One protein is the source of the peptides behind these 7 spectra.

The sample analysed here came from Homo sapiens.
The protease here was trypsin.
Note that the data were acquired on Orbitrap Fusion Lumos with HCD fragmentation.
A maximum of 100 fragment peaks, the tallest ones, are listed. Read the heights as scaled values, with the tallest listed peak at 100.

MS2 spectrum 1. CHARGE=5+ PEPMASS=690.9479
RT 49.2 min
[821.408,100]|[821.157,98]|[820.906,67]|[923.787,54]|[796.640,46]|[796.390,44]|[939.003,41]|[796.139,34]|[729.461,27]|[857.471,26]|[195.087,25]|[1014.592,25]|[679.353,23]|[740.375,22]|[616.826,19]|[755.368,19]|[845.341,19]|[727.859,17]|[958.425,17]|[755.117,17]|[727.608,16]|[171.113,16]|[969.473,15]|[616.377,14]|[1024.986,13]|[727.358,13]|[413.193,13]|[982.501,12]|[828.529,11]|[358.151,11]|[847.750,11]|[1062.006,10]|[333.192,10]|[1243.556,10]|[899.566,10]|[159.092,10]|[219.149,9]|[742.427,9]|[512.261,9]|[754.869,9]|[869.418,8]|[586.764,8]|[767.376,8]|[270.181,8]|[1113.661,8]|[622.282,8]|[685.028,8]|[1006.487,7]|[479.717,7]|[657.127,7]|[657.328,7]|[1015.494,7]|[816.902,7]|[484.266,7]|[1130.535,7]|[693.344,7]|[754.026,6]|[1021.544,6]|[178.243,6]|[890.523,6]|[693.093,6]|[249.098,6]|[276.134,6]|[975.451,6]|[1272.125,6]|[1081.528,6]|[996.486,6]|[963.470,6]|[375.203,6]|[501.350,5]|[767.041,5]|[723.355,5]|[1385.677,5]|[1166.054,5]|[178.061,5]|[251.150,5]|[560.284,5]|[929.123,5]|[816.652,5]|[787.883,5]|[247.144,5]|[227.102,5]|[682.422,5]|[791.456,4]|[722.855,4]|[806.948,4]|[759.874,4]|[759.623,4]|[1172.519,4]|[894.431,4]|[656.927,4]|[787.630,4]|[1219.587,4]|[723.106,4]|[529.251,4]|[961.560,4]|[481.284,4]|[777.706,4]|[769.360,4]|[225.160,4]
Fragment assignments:
333.192 → y2+
740.375 → y5+
869.418 → y6+
982.501 → y7+
560.284 → y8++
616.826 → y9++
996.486 → y15++
1062.006 → y16++
1130.535 → y17++
754.026 → y17+++
1166.054 → y18++
777.706 → y18+++
1272.125 → y20++
923.787 → y22+++
969.473 → y23+++
656.927 → y26^5
171.113 → b2+
270.181 → b3+
1021.544 → b9+
723.355 → y5-NH3+
159.092 → Imm-W
657.127 → y26^5 13C
657.328 → y26^5 13C2
ID: GIVFQHPEIVAHMDLMREDLHLEPFYWK - secure
Probable second peptide in the scan: GHYTEGAELVDAVLDVVRK [z=3] - b2+ 195.087, b3+ 358.151, y4+ 501.350, y5+ 616.377, y6+ 729.461, y7+ 828.529, b8+ 845.341, y8+ 899.566, b9+ 958.425, y9+ 1014.592, y10+ 1113.661, b11+ 1172.519, b12+ 1243.556

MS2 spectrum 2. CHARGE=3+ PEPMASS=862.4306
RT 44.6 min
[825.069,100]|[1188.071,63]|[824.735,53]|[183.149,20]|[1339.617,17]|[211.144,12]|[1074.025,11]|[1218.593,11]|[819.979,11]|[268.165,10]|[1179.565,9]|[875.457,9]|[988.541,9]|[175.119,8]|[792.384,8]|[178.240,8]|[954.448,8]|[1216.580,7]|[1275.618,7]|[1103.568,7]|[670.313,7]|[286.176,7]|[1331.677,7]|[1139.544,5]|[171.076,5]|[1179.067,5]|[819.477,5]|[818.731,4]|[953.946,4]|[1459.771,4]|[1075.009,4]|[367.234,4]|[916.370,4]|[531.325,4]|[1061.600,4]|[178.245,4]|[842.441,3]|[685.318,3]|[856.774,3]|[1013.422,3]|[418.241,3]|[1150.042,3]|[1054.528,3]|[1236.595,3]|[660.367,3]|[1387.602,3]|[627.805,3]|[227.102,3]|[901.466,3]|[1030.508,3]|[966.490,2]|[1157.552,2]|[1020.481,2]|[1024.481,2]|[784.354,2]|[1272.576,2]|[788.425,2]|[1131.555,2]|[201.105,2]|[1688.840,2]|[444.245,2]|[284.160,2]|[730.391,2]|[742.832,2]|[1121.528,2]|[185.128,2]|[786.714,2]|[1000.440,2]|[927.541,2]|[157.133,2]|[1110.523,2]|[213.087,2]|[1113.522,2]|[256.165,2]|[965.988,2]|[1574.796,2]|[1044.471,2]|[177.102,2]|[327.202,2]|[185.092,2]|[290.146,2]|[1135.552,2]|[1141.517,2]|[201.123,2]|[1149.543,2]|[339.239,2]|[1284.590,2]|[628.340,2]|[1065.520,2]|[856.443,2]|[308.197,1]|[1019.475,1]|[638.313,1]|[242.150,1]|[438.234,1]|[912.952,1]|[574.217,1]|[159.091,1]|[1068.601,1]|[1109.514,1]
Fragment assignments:
175.119 → y1+
290.146 → y2+
418.241 → y3+
531.325 → y4+
660.367 → y5+
788.425 → y6+
875.457 → y7+
438.234 → y7++
988.541 → y8+
1103.568 → y9+
1218.593 → y10+
1331.677 → y11+
1459.771 → y12+
730.391 → y12++
1574.796 → y13+
1688.840 → y14+
901.466 → y15++
965.988 → y16++
1030.508 → y17++
1074.025 → y18++
1139.544 → y19++
1188.071 → y20++
792.384 → y20+++
1236.595 → y21++
824.735 → y21+++
211.144 → b2+
308.197 → b3+
784.354 → b7+
627.805 → b11++
1065.520 → y18-NH3++
1179.067 → y20-H2O++
1179.565 → y20-NH3++
954.448 → b17-H2O++
1019.475 → b18-NH3++
183.149 → a2+
574.217 → PMSEE internal
825.069 → y21+++ 13C
966.490 → y16++ 13C
ID: LPPMSEELNDKIDDLSQEIKDR - secure

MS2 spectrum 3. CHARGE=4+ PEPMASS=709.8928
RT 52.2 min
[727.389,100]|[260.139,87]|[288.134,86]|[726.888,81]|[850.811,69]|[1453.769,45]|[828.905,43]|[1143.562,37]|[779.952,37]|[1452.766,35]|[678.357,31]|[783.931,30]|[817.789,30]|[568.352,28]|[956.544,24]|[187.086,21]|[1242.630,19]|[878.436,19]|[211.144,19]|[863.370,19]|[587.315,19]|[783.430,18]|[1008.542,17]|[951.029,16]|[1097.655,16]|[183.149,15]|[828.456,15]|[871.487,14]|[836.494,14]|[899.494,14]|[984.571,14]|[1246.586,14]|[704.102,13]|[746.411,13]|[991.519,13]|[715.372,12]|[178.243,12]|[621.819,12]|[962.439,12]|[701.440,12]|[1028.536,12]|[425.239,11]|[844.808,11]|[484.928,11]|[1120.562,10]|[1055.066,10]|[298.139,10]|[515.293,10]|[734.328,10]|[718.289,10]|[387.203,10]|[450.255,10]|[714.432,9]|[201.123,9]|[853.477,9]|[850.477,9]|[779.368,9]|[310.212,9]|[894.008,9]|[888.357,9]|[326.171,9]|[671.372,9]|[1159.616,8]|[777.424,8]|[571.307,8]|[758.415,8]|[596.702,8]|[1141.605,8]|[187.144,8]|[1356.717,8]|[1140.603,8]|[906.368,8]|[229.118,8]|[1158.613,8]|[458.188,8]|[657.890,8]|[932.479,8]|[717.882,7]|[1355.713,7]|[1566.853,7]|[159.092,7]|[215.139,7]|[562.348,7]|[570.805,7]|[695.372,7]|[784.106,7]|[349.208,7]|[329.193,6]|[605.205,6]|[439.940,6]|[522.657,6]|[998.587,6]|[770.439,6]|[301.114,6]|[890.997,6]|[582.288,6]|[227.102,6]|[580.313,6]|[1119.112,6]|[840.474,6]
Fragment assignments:
349.208 → y3+
450.255 → y4+
587.315 → y5+
715.372 → y6+
828.456 → y7+
899.494 → y8+
1028.536 → y9+
1143.562 → y10+
1242.630 → y11+
621.819 → y11++
1355.713 → y12+
678.357 → y12++
1452.766 → y13+
726.888 → y13++
484.928 → y13+++
783.430 → y14++
850.477 → y23+++
288.134 → b2+
387.203 → b3+
1158.613 → b10+
717.882 → y13-H2O++
1140.603 → b10-H2O+
570.805 → b10-H2O++
260.139 → a2+
310.212 → PLV internal
425.239 → PLVD internal
159.092 → Imm-W
571.307 → b10-H2O++ 13C
727.389 → y13++ 13C
783.931 → y14++ 13C
1141.605 → b10-H2O+ 13C
1159.616 → b10+ 13C
1356.717 → y12+ 13C
1453.769 → y13+ 13C
ID: TWVTLKAEQTILPLVDEALQHTTTK - secure
Probable second peptide in the scan: DLEKPFLLPVEAVYSVPGR [z=3] - b2+ 229.118, y3+ 329.193, y5+ 515.293, y7+ 777.424, b8+ 956.544

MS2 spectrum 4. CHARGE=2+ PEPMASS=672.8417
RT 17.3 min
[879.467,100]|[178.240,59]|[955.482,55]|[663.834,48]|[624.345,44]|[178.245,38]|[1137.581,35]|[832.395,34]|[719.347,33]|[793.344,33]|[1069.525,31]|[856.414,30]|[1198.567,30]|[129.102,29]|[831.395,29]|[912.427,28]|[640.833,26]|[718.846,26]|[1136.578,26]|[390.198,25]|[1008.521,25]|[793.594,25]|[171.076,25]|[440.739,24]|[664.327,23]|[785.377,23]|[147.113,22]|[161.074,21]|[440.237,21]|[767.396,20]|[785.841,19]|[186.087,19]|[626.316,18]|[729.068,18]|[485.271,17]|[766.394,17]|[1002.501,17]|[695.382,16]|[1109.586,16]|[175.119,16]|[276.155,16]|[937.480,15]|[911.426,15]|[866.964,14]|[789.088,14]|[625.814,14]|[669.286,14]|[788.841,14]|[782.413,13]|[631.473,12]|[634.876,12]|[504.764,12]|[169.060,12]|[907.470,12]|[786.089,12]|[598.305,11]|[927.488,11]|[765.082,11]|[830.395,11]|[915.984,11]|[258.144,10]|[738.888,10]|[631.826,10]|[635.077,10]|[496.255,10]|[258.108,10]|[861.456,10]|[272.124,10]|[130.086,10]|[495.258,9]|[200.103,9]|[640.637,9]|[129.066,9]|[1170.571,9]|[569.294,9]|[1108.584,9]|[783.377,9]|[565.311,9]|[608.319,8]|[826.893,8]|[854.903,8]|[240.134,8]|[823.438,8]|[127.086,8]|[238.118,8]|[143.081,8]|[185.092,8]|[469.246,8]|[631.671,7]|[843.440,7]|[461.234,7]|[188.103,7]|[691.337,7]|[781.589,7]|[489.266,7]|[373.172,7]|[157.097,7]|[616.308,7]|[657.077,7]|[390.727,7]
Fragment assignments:
147.113 → y1+
276.155 → y2+
390.198 → y3+
489.266 → y4+
608.319 → y11++
785.377 → b7+
856.414 → b8+
955.482 → b9+
1069.525 → b10+
1198.567 → b11+
129.102 → y1-H2O+
130.086 → y1-NH3+
258.144 → y2-H2O+
373.172 → y3-NH3+
937.480 → b9-H2O+
927.488 → a9+
1170.571 → a11+
663.834 → prec-H2O++
664.327 → prec-NH3++
272.124 → AEA internal
ID: ELARDAEAVNEK - secure
Probable second peptide in the scan: GQQQRPLEAQPSAPGHSVK [z=3] - b2+ 186.087, b5+ 598.305, y6+ 624.345, y7+ 695.382, y8+ 782.413, y9+ 879.467, b9+ 1008.521, b10+ 1136.578

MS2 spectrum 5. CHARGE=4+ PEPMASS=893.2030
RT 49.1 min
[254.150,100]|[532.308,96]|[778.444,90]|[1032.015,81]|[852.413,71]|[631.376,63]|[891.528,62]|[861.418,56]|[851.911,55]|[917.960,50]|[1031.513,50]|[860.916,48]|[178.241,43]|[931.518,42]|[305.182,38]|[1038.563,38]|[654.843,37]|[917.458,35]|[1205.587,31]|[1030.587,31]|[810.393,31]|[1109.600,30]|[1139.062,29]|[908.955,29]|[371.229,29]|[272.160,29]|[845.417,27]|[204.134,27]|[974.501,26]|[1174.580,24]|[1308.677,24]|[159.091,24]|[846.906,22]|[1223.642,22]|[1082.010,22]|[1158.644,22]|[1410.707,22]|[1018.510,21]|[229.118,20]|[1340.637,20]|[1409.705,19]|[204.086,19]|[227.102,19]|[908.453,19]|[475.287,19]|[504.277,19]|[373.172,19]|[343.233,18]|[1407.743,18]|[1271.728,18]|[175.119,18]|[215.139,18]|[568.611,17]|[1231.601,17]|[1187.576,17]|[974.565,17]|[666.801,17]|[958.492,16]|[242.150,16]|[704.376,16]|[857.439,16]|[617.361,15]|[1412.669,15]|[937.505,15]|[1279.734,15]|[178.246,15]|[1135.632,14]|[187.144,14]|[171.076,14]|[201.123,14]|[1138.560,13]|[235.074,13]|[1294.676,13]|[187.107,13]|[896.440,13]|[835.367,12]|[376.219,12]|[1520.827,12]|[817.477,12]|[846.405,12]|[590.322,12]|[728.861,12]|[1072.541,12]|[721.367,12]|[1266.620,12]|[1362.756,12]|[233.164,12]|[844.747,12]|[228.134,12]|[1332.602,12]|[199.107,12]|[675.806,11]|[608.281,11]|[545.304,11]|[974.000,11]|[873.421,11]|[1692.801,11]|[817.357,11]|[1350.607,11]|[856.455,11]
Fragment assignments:
204.134 → y2+
305.182 → y3+
475.287 → y5+
532.308 → y6+
631.376 → y7+
778.444 → y8+
891.528 → y9+
1038.563 → y10+
1109.600 → y11+
1223.642 → y12+
1294.676 → y13+
1409.705 → y14+
272.160 → b3+
371.229 → b4+
1205.587 → b12+
728.861 → b15++
810.393 → b16++
860.916 → b17++
917.458 → b18++
974.000 → b19++
1031.513 → b20++
1138.560 → b22++
1266.620 → b25++
844.747 → b25+++
187.107 → y2-NH3+
201.123 → y4-NH3++
974.565 → y10-CH4SO+
254.150 → b3-H2O+
1187.576 → b12-H2O+
851.911 → b17-H2O++
908.453 → b18-H2O++
343.233 → a4+
187.144 → TI-CO internal
215.139 → TI internal
228.134 → GGL internal
229.118 → LD internal
373.172 → STSP internal
852.413 → b17-H2O++ 13C
861.418 → b17++ 13C
908.955 → b18-H2O++ 13C
917.960 → b18++ 13C
1032.015 → b20++ 13C
1139.062 → b22++ 13C
1410.707 → y14+ 13C
ID: ASIVPSTHHSTSPPGYTILDVDANAM(ox)LFVGGLTGK - secure

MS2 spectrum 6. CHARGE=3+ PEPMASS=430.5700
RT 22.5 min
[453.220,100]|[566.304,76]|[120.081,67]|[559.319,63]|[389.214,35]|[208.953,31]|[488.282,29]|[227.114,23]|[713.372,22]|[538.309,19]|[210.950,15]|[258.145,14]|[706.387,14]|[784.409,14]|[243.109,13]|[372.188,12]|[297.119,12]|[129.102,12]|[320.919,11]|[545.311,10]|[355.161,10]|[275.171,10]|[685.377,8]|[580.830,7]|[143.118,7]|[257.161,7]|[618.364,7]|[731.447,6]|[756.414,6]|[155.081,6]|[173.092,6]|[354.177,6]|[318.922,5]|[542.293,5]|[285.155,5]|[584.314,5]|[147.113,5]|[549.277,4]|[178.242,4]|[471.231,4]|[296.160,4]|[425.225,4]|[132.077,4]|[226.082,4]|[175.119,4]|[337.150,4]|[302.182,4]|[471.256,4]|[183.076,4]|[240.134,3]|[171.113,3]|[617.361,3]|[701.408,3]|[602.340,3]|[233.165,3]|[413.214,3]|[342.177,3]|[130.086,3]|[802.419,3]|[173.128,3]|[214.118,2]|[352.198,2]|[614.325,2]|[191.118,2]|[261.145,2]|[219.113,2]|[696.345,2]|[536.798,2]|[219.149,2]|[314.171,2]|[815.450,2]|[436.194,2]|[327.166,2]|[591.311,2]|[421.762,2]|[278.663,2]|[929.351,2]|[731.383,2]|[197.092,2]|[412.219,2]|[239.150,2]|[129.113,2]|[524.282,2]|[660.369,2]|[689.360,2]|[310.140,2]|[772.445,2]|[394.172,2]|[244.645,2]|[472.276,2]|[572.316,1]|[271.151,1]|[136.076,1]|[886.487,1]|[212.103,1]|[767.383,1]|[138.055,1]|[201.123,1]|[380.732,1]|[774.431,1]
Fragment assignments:
147.113 → y1+
275.171 → y2+
389.214 → y3+
488.282 → y4+
244.645 → y4++
559.319 → y5+
706.387 → y6+
545.311 → y9++
580.830 → y10++
471.231 → b4+
584.314 → b5+
731.383 → b6+
802.419 → b7+
129.102 → y1-H2O+
130.086 → y1-NH3+
257.161 → y2-H2O+
258.145 → y2-NH3+
372.188 → y3-NH3+
471.256 → y4-NH3+
542.293 → y5-NH3+
689.360 → y6-NH3+
536.798 → y9-NH3++
572.316 → y10-NH3++
183.076 → b2-H2O+
297.119 → b3-H2O+
453.220 → b4-H2O+
227.114 → b4-H2O++
566.304 → b5-H2O+
713.372 → b6-H2O+
784.409 → b7-H2O+
173.092 → a2+
143.118 → AV-CO internal
171.113 → AV internal
191.118 → FA-CO internal
214.118 → VN internal
219.113 → FA internal
243.109 → NQ internal
271.151 → NR internal
285.155 → AVN internal
342.177 → VNQ internal
413.214 → AVNQ internal
120.081 → Imm-F
129.113 → Imm-R
ID: EANRLFAVNQK - secure

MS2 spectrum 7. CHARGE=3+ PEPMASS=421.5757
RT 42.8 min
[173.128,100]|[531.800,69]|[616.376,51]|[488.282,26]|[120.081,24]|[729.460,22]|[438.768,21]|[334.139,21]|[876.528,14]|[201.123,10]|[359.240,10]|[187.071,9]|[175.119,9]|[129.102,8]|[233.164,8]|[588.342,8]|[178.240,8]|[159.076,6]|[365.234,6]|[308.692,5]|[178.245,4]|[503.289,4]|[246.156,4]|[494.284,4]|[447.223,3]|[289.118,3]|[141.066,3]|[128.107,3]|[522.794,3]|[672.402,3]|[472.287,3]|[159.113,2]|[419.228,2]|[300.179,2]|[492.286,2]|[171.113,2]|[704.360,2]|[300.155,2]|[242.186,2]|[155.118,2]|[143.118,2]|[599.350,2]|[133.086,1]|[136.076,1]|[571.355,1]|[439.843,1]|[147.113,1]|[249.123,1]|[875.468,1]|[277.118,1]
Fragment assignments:
175.119 → y1+
246.156 → y2+
359.240 → y3+
488.282 → y4+
616.376 → y5+
308.692 → y5++
729.460 → y6+
365.234 → y6++
876.528 → y7+
438.768 → y7++
503.289 → y8++
531.800 → y9++
588.342 → y10++
201.123 → b2+
599.350 → y5-NH3+
300.179 → y5-NH3++
494.284 → y8-H2O++
522.794 → y9-H2O++
173.128 → a2+
143.118 → LG-CO internal
159.076 → GE-CO internal
171.113 → LG internal
187.071 → GE internal
242.186 → IK internal
249.123 → EF-CO internal
277.118 → EF internal
300.155 → LGE internal
334.139 → GEF internal
447.223 → LGEF internal
120.081 → Imm-F
ID: SLGEFIKELAR - secure

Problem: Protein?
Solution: Laminin subunit alpha-2 (LAMA2, P24043).